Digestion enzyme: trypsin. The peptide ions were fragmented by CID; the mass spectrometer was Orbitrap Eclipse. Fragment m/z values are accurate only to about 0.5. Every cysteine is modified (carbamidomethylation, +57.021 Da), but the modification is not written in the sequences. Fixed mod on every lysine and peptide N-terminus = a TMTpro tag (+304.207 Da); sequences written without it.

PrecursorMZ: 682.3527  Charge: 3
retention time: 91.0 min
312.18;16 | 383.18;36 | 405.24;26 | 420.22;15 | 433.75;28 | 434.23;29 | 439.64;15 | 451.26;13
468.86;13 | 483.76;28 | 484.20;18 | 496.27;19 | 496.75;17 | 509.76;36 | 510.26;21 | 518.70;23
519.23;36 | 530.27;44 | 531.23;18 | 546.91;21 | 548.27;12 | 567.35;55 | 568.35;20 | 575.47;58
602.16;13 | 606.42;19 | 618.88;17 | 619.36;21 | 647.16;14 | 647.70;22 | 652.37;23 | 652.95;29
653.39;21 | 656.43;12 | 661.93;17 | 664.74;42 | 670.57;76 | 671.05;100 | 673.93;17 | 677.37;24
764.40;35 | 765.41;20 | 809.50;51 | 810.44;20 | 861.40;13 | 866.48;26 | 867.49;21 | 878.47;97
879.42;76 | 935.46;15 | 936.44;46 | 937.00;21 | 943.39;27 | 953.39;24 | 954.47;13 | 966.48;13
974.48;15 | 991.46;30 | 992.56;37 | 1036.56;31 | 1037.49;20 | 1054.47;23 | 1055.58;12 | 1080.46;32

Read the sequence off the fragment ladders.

Precursor m/z = 682.3527, charge = 3+, neutral mass = 2044.036 Da.

Stepping through the y ions from the C-terminus, beginning from water plus a proton (19.018):
y2 312.18: +293.16 = a gap that fits H + R (order open)
y3 383.18: +71.00 = A
y4 530.27: +147.09 = F
y5 677.37: +147.10 = F
y6 764.40: +87.03 = S
y7 878.47: +114.07 = N
y8 991.46: +112.99 = L/I
Taking the last y ion from MH+ leaves 1053.58 = a stretch of undetermined residues

b ions in order from the N-terminus, measured from a proton (1.007):
b1 420.22: +419.21 = D with the terminal +304.21
b2 567.35: +147.13 = F
b4 809.50: +242.15 = a gap that fits E + L/I, or N + Q (order open)
b5 866.48: +56.98 = G
b7 1054.47: +187.99 = a gap that fits G + M, or S + T (order open)

Putting the steps together: DF[242.15 Da]G[187.99 Da]LNSFFA[293.16 Da]. This is not a full sequence. L is written for L/I.

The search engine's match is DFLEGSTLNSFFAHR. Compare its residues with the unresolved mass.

242.15 Da is LE, whose residues add up to 242.127.
187.99 Da is ST, whose residues add up to 188.080.
293.16 Da is HR, whose residues add up to 293.160.
The peptide's calculated mass is 2044.034 Da.

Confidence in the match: 99%
Matched peaks: 312.18 y2 | 383.18 y3 | 420.22 b1 | 439.64 y7(2+) | 496.27 y8(2+) | 530.27 y4 | 531.23 y4 isotope | 546.91 y9(2+) | 567.35 b2 | 568.35 b2 isotope | 575.47 b8-18(2+) | 618.88 y11(2+) | 652.37 a3 | 677.37 y5 | 764.40 y6 | 765.41 y6 isotope | 809.50 b4 | 810.44 b4 isotope | 861.40 y7-17 | 866.48 b5 | 878.47 y7 | 935.46 b6-18 | 936.44 b14(2+) | 974.48 y8-17 | 991.46 y8 | 1054.47 b7 | 1055.58 b7 isotope